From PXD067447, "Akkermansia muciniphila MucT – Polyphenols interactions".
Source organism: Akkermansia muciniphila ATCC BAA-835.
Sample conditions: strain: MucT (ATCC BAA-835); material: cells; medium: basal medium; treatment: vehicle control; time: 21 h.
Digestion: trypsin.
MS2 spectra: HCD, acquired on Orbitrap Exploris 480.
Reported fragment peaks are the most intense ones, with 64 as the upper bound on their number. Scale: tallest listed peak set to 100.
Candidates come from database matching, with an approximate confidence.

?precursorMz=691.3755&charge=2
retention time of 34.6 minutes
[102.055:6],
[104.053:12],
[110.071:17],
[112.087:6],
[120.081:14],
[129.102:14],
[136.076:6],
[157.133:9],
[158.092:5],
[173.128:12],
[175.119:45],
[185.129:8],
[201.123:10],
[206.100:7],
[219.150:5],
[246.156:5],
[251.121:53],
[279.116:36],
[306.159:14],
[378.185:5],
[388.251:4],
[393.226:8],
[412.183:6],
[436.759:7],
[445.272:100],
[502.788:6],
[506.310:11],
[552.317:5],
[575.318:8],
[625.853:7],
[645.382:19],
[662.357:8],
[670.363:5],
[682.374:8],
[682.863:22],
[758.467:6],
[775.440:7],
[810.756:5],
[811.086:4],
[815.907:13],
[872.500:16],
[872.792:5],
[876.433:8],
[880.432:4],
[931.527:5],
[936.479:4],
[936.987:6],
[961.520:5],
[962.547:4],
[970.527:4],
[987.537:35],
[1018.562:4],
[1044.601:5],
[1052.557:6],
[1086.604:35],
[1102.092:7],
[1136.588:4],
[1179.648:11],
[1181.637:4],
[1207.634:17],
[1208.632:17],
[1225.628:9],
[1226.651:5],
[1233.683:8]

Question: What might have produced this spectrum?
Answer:
* MFVDNIRIFAR | almost certain, 99%

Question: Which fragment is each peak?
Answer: 445.272: y7^2, 251.121: a2, 175.119: y1, 279.116: b2, 987.537: y8-17, 1086.604: y9-17, 682.863: precursor-17^2, 645.382: y5-17, 1208.632: b10 isotope, 1207.634: b10, 872.500: y7-17, 120.081: imm(F), 104.053: imm(M), 506.310: y4, 1233.683: y10-17, 393.226: y3, 682.374: precursor-18^2, 876.433: b7, 625.853: y10^2, 436.759: y7-17^2, 758.467: y6-17, 112.087: imm(R-17), 502.788: y8^2, 378.185: b3, 158.092: y1-17, 552.317: y9^2, 246.156: y2, 1136.588: b9, 388.251: y6^2

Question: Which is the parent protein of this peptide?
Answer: GTPase Obg (obg, B2UQ30), residues 1 to 11.